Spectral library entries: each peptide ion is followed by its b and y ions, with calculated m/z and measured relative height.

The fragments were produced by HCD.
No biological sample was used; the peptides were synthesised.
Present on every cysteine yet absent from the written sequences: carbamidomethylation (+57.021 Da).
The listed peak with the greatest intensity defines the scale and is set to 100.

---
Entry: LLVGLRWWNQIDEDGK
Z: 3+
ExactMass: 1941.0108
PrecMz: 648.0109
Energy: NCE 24
m_z: [147.113,204.134,227.175,319.161,326.244,338.661,383.265,402.690,419.769,448.204,459.712,496.349,512.808,552.751,563.231,569.830,633.859,645.791,652.450,676.315,690.401,723.842,780.384,804.373,808.894,812.436,838.530,858.429,898.460,914.971,918.416,1024.609,1104.496,1138.652,1266.711]
ab: [1,4,35,1,4,1,1,1,1,2,1,1,1,1,5,1,2,1,1,5,1,3,4,2,41,1,1,100,1,9,2,1,1,1,1]
ann: ["y1+","y2+","b2+","y3+","b3+","y6++","b4+","y7++","b7++","y4+","y8++","b5+","b8++","y9++","y5+","b9++","b10++","y10++","b6+","y6+","b11++","y11++","y12++","y7+","y13++","b13++","b7+","y14++","b15++","y15++","y8+","b8+","y9+","b9+","b10+"]

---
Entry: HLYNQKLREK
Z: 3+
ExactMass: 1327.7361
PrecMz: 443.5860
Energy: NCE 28
m_z: [147.113,251.150,337.221,414.214,458.272,528.257,539.804,545.341,591.823,596.346,656.315,673.436]
ab: [22,52,5,15,14,22,66,100,8,84,17,35]
ann: ["y1+","b2+","y5++","b3+","y7++","b4+","y8++","y4+","b9++","y9++","b5+","y5+"]

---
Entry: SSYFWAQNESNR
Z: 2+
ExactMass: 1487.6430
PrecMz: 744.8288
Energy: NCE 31
m_z: [175.071,175.119,289.162,338.135,376.194,485.203,502.731,505.237,576.265,619.279,671.282,742.320,747.338,818.375,870.378,1004.454,1151.523,1314.586]
ab: [4,8,4,30,15,9,3,9,1,26,7,3,39,100,1,83,29,3]
ann: ["b2+","y1+","y2+","b3+","y3+","b4+","y8++","y4+","y9++","y5+","b5+","b6+","y6+","y7+","b7+","y8+","y9+","y10+"]